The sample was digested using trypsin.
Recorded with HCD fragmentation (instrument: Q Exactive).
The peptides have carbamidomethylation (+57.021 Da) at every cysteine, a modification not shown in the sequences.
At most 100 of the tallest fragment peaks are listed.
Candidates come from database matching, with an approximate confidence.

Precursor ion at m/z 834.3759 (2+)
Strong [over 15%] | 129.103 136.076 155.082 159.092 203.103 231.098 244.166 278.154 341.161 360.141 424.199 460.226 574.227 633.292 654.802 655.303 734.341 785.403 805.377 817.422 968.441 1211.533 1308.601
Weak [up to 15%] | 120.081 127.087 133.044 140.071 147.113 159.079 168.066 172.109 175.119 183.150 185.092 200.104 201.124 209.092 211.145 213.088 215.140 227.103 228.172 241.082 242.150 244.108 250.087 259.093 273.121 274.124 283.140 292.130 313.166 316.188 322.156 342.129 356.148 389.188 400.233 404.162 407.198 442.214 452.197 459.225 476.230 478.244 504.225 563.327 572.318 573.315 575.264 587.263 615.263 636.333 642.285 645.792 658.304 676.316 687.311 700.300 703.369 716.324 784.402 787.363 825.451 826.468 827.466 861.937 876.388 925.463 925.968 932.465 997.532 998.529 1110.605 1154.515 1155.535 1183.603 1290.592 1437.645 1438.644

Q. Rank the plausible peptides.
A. TEEPGWYATPEEMK - very high

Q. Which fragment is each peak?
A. 147.11 = y1; 278.15 = y2; 407.20 = y3; 633.29 = y5; 734.34 = y6; 805.38 = y7; 968.44 = y8; 1154.52 = y9; 1211.53 = y10; 1308.60 = y11; 654.80 = y11 2+; 1437.65 = y12; 231.10 = b2; 360.14 = b3; 700.30 = b6; 129.10 = y1-H2O; 389.19 = y3-H2O; 716.32 = y6-H2O; 787.36 = y7-H2O; 1290.59 = y11-H2O; 645.79 = y11-H2O 2+; 213.09 = b2-H2O; 342.13 = b3-H2O; 203.10 = a2; 127.09 = PG-CO internal; 155.08 = PG internal; 209.09 = EP-H2O internal; 227.10 = EP internal; 241.08 = EE-H2O internal; 244.11 = GW internal; 259.09 = EE internal; 341.16 = PGW internal; 356.15 = EEP internal; 504.23 = PGWY internal; 575.26 = PGWYA internal; 136.08 = immonium Y; 159.09 = immonium W; 655.30 = y11 2+ isotope; 1438.64 = y12 isotope

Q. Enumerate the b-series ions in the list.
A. b2, b3 and b6.

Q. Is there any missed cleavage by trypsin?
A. Zero.

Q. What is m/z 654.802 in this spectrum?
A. Identity of m/z 654.802: y11 2+ - the last 11 residues (PGWYATPEEMK), charge 2+.